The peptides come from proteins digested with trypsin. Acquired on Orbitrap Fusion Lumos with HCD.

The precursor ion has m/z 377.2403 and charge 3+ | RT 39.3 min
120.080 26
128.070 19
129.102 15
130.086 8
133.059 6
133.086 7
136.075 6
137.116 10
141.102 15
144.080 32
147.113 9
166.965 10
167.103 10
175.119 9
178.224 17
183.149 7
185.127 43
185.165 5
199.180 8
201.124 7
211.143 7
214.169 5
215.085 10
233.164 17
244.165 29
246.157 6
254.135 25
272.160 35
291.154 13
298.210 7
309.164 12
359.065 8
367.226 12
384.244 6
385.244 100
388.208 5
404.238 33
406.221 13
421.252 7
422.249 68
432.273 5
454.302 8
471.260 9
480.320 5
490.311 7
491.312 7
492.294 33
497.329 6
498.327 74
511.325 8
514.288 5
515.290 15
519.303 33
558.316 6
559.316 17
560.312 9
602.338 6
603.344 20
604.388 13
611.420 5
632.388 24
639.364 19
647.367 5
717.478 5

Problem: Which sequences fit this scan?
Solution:
1) DGK[+8.0142]LPLLLSR[+10.0083] (confidence 0.99)

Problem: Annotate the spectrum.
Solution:
- 185.127: y1
- 272.160: y2
- 385.244: y3
- 498.327: y4
- 309.164: b3
- 422.249: b4
- 519.303: b5
- 632.388: b6
- 128.070: y2-NH3++
- 480.320: y4-H2O
- 291.154: b3-H2O
- 404.238: b4-H2O
- 604.388: a6
- 183.149: internal LP-CO
- 201.124: internal LS
- 211.143: internal LP

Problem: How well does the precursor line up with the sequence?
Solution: Referenced to the computed m/z of 377.2401, the error is +0.4 ppm.

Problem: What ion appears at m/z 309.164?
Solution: At m/z 309.164: b3, corresponding to the first 3 residues (DGK), charge 1+.